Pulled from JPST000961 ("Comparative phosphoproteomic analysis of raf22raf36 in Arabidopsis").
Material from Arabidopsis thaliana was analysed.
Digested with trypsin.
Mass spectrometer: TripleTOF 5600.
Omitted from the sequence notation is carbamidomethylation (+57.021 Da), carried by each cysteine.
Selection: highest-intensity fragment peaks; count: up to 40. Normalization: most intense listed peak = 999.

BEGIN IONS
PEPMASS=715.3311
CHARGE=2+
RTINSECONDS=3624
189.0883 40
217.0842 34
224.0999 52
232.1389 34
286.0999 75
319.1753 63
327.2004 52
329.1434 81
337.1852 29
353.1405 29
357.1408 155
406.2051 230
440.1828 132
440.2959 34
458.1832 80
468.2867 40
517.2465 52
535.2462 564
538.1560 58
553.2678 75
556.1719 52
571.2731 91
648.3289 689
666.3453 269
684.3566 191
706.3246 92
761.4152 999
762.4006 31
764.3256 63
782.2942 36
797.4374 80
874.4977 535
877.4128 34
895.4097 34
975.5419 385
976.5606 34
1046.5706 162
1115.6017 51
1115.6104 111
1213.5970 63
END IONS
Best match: SES(+79.97)ATLLIESSGR
Posterior probability: 0.95
Chemical formula: C55H97N16O26P
Backbone bonds with an ion: 10 of 12
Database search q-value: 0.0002
Protein: Mediator of RNA polymerase II transcription subunit 17 (MED17, F4K460)
Taxon: Arabidopsis thaliana
Observed mass: 1428.648 Da
Stretches of unproven order: S1-E2, G12-R13
Assigned peaks:
- a2, 189.09
- b2, 217.08
- y2, 232.14
- b3-H3PO4, 286.10
- y3, 319.18
- b4-H3PO4, 357.14
- y4, 406.21
- b5-H3PO4, 458.18
- y5-H2O, 517.25
- y5, 535.25
- b5-H2O, 538.16
- b5, 556.17
- b6-H3PO4, 571.27
- y6, 648.33
- parent-H3PO4^2+, 666.35
- b7-H3PO4, 684.36
- parent-H2O^2+, 706.32
- y7, 761.42
- b7-H2O, 764.33
- b8-H3PO4, 797.44
- y8, 874.50
- b8-H2O, 877.41
- b8, 895.41
- y9, 975.54
- y10, 1046.57
- y11-H3PO4, 1115.60
- y11, 1213.60